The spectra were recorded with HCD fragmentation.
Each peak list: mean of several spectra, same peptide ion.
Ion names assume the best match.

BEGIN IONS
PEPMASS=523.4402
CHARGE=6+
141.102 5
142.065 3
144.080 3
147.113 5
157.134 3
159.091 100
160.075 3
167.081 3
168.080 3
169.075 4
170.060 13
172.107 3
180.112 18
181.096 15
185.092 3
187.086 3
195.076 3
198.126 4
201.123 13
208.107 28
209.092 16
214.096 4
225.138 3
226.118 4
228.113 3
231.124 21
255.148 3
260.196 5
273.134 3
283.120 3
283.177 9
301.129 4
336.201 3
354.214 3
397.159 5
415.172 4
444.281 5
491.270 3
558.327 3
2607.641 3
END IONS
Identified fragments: 159.09 [immonium W] | 208.11 [b2-H2O] | 209.09 [b2-NH3] | 201.12 [SL internal] | 283.18 [PGK internal] | 147.11 [y1] | 444.28 [y4] | 260.20 [y2] | 226.12 [b2] | 301.13 [HY internal] | 415.17 [HYN internal] | 273.13 [HY-CO internal] | 558.33 [y5] | 354.21 [PGKA internal] | 167.08 [PS-H2O internal] | 185.09 [PS internal]
Best candidate: QPPGKALEWLADIWWDDKKHYNPSLK, 60%